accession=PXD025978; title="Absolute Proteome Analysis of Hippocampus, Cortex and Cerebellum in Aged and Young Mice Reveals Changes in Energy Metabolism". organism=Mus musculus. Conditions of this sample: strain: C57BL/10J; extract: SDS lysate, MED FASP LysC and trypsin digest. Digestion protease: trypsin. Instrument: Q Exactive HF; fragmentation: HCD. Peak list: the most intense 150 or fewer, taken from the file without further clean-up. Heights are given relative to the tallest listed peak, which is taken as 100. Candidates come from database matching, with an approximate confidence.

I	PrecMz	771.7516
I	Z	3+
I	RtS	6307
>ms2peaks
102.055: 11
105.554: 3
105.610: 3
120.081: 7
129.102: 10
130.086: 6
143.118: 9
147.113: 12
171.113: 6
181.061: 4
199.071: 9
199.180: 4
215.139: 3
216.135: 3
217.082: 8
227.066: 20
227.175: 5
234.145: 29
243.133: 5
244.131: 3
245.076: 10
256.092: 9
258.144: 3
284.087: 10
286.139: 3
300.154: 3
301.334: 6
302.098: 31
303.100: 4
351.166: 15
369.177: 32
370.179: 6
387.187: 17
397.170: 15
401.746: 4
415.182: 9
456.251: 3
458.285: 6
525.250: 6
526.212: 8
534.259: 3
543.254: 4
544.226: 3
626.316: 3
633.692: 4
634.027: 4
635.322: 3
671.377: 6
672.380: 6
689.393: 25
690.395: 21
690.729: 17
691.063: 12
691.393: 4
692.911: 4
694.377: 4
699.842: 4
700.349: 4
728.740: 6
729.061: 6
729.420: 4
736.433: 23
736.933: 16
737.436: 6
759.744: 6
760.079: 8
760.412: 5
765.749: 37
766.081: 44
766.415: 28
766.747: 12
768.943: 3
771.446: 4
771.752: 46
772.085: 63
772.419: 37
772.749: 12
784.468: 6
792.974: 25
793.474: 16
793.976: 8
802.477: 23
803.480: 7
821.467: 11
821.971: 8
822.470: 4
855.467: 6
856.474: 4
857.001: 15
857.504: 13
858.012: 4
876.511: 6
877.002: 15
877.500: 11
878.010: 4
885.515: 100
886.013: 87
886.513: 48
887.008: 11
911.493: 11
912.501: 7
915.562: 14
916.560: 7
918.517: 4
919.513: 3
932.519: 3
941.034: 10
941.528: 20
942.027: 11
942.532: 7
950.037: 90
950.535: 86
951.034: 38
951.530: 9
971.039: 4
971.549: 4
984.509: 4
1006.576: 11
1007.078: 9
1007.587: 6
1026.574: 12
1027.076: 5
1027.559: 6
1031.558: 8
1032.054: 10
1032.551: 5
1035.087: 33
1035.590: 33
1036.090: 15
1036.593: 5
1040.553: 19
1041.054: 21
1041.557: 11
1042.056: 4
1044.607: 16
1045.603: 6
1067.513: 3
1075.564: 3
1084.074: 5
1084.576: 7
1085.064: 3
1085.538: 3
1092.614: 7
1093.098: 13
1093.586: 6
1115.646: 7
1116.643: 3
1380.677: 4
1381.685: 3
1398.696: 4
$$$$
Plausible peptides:
* EDGLEGQISRLAELIGRLESK | 99%
Precursor error: -0.3 ppm; Explained intensity: 85%; Cleavages seen: 16 of 20; Organism: Mus musculus; Precursor neutral mass: 2312.233 Da
Marked peaks:
mz,ion
885.515,y16^2+
950.037,y17^2+
886.013,y16^2+ isotope
950.535,y17^2+ isotope
772.085,precursor^3+ isotope
886.513,y16^2+ 2nd isotope
771.752,precursor^3+
766.081,precursor-18^3+ isotope
951.034,y17^2+ 2nd isotope
765.749,precursor-18^3+
772.419,precursor^3+ 2nd isotope
1035.590,y19^2+ isotope
1035.087,y19^2+
302.098,b3
234.145,y2
766.415,precursor-18^3+ 2nd isotope
689.393,y6
792.974,y14^2+
802.477,y7
736.433,y13^2+
690.395,y19^3+
1041.054,b19^2+ isotope
941.528,y17-17^2+
227.066,b2-18
1040.553,b19^2+
690.729,y19^3+ isotope
387.187,a4
736.933,y13^2+ isotope
1044.607,y9
793.474,y14^2+ isotope
877.002,y16-17^2+
397.170,b4-18
1036.090,y19^2+ 2nd isotope
857.001,y15^2+
915.562,y8
857.504,y15^2+ isotope
772.749,precursor^3+ 3rd isotope
766.747,precursor-18^3+ 3rd isotope
691.063,y19^3+ 2nd isotope
147.113,y1
877.500,y16-17^2+ isotope
942.027,y17-17^2+ isotope
1041.557,b19^2+ 2nd isotope
1006.576,y18^2+
102.055,a1
887.008,y16^2+ 3rd isotope
284.087,b3-18
129.102,y1-18
941.034,y17-18^2+
1032.054,b19-18^2+ isotope
245.076,b2
951.530,y17^2+ 3rd isotope
1007.078,y18^2+ isotope
143.118,internal-GL-28
415.182,b4
526.212,b5-18
217.082,a2
1031.558,b19-18^2+
793.976,y14^2+ 2nd isotope
803.480,y7 isotope
1092.614,y20^2+
942.532,y17-17^2+ 2nd isotope
1084.576,b20^2+ isotope
916.560,y8 isotope
1115.646,y10
1045.603,y9 isotope
784.468,y7-18
1007.587,y18^2+ 2nd isotope
458.285,y8^2+
728.740,y20^3+
737.436,y13^2+ 2nd isotope
171.113,internal-GL
876.511,y16-18^2+
130.086,y1-17
671.377,y6-18
1036.593,y19^2+ 3rd isotope
1032.551,b19-18^2+ 2nd isotope
227.175,internal-LI
1084.074,b20^2+
243.133,internal-LE
692.911,y12^2+
1380.677,b13-18
199.180,internal-LI-28
401.746,y7^2+
303.100,b3 isotope
1398.696,b13
691.393,y19^3+ 3rd isotope
699.842,b13^2+
700.349,b13^2+ isotope
1042.056,b19^2+ 3rd isotope
858.012,y15^2+ 2nd isotope
1116.643,y10 isotope
626.316,b12-18^2+
544.226,b5
216.135,y2-18
300.154,internal-GLE
635.322,b12^2+
1067.513,b10-18
534.259,b10-18^2+
1381.685,b13-18 isotope
215.139,internal-LE-28
1075.564,b20-17^2+
286.139,internal-DGL